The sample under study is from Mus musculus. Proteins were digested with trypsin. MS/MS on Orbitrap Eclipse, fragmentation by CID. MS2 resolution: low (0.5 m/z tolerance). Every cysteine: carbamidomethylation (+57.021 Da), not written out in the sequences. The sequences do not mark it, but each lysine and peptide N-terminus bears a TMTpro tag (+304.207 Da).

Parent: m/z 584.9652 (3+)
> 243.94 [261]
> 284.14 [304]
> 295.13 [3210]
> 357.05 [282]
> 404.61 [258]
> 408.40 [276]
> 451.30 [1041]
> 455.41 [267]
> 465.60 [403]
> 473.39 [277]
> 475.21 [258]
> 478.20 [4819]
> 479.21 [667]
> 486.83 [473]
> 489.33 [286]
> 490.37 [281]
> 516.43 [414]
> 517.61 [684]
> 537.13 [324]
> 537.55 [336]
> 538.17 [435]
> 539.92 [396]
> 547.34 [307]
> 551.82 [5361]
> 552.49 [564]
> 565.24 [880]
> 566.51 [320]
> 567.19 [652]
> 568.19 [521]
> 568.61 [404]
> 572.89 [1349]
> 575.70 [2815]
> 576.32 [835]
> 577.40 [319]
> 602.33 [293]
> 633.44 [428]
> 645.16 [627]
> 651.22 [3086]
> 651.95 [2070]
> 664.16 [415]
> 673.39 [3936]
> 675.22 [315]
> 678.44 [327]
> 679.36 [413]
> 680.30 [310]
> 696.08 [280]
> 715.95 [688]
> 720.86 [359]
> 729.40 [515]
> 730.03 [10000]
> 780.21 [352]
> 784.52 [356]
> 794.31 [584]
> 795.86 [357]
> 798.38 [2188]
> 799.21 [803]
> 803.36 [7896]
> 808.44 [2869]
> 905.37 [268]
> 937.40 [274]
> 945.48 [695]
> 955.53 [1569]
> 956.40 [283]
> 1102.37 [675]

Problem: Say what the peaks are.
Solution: y2 = 295.13; b5(2+) = 478.20; b2-H2O = 547.34; b6(2+) = 551.82; b2 = 565.24; y5-H2O = 576.32; y5-H2O 13C = 577.40; y6 = 651.22; b9(2+) = 673.39; b10(2+) = 730.03; y7 = 798.38; y7 13C = 799.21; b11(2+) = 803.36; b4 = 808.44; y8 = 945.48; b5 = 955.53; b5 13C = 956.40

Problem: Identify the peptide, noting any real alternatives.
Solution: LFDQFFGEGLFE (confidence 99%)

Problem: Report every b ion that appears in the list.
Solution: b2, b4, b5, b6, b9, b10 and b11.